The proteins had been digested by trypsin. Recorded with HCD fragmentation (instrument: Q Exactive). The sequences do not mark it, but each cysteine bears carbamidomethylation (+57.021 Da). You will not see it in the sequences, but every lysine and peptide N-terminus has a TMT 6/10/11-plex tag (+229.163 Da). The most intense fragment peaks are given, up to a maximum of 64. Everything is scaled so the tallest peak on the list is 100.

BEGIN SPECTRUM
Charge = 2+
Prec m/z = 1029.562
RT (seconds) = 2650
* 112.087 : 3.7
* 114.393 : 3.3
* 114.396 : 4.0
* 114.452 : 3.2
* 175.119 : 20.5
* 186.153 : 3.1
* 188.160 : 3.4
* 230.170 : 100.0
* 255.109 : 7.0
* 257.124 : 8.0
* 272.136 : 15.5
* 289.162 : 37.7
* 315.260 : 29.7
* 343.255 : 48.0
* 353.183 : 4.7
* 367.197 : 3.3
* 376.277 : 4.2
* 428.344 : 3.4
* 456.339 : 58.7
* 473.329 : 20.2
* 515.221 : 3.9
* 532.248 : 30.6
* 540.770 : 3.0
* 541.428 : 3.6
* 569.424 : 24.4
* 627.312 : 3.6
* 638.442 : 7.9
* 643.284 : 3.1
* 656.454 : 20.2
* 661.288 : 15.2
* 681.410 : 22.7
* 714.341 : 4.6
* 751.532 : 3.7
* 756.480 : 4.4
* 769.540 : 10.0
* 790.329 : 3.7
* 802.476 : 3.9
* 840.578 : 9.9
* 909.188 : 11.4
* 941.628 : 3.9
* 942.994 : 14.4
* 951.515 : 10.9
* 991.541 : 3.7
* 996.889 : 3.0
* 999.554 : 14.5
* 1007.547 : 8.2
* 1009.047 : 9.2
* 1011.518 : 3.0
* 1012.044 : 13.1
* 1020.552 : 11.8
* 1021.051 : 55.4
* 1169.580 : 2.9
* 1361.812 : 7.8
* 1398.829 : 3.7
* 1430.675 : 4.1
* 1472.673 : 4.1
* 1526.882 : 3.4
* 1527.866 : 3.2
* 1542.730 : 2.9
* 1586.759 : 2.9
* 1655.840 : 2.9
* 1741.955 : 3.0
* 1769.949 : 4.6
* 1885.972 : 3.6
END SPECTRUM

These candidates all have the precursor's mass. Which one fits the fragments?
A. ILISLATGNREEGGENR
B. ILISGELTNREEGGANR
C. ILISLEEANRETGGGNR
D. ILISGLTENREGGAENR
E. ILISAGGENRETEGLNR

A - ILISLATGNREEGGENR. The matched b and y ions number 14 for A, 7 for B, 8 for C, 7 for D and 7 for E.

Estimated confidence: very high, 99%
Fragment assignments:
112.087 → Imm-R-17
175.119 → y1
230.170 → whole tag
272.136 → y2-17
289.162 → y2
315.260 → a1
343.255 → b1
428.344 → a2
456.339 → b2
515.221 → y5-17
532.248 → y5
541.428 → a3
569.424 → b3
638.442 → b4-18
643.284 → y6-18
656.454 → b4
661.288 → y6
751.532 → b5-18
769.540 → b5
790.329 → y7
840.578 → b6
941.628 → b7
1020.552 → precursor-18^2+
1021.051 → precursor-17^2+
1472.673 → y14-17
1526.882 → b12
1741.955 → a15
1769.949 → b15